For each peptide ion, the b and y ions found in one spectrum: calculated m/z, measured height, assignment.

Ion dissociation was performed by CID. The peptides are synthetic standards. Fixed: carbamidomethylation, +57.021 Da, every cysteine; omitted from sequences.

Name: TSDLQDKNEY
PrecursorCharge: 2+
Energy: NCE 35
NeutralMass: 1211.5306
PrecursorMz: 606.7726
mz: [182.08, 189.09, 304.11, 311.12, 394.69, 417.20, 425.17, 451.71, 455.22, 512.73, 516.24, 545.26, 553.26, 556.25, 660.28, 668.29, 788.38, 796.35, 902.42, 909.43, 1024.46, 1031.46, 1111.49]
intensity: [0.11, 0.03, 0.12, 0.04, 0.01, 0.10, 0.04, 0.05, 0.01, 0.01, 1.00, 0.10, 0.08, 0.02, 0.08, 0.21, 0.09, 0.19, 0.16, 0.06, 0.10, 0.42, 0.01]
assignment: ["y_1", "b_2", "b_3", "y_2", "b_7 2+", "b_4", "y_3", "b_8 2+", "y_7 2+", "y_8 2+", "b_9 2+", "b_5", "y_4", "y_9 2+", "b_6", "y_5", "b_7", "y_6", "b_8", "y_7", "y_8", "b_9", "y_9"]

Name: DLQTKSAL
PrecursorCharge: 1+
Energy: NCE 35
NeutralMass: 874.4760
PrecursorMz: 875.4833
mz: [357.18, 418.27, 458.22, 519.31, 586.32, 647.37, 673.35, 744.39, 760.46]
intensity: [0.14, 0.16, 0.57, 0.31, 0.23, 0.09, 0.74, 1.00, 0.32]
assignment: ["b_3", "y_4", "b_4", "y_5", "b_5", "y_6", "b_6", "b_7", "y_7"]

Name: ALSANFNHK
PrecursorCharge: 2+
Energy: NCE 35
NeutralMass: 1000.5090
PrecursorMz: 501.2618
mz: [147.11, 185.13, 272.16, 273.15, 284.17, 330.17, 343.20, 365.69, 398.21, 409.20, 428.21, 457.24, 465.74, 545.28, 604.31, 659.33, 718.35, 730.36, 817.40, 855.41, 930.48]
intensity: [0.01, 0.11, 0.06, 0.01, 0.03, 0.02, 0.01, 0.04, 0.05, 1.00, 0.01, 0.04, 0.17, 0.09, 0.01, 0.17, 0.01, 0.14, 0.54, 0.05, 0.01]
assignment: ["y_1", "b_2", "b_3", "y_4 2+", "y_2", "y_5 2+", "b_4", "y_6 2+", "y_3", "y_7 2+", "b_8 2+", "b_5", "y_8 2+", "y_4", "b_6", "y_5", "b_7", "y_6", "y_7", "b_8", "y_8"]

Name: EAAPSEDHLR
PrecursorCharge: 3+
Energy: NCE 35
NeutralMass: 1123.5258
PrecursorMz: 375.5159
mz: [144.61, 175.12, 201.09, 272.12, 288.20, 335.17, 378.69, 427.21, 456.21, 462.73, 475.71, 498.25, 540.29, 585.25, 669.33, 700.28, 756.36, 853.42]
intensity: [0.01, 0.01, 0.01, 0.01, 0.01, 0.01, 0.01, 1.00, 0.01, 0.12, 0.01, 0.01, 0.01, 0.01, 0.01, 0.01, 0.01, 0.01]
assignment: ["y_2 2+", "y_1", "b_2", "b_3", "y_2", "y_5 2+", "y_6 2+", "y_7 2+", "b_5", "y_8 2+", "b_9 2+", "y_9 2+", "y_4", "b_6", "y_5", "b_7", "y_6", "y_7"]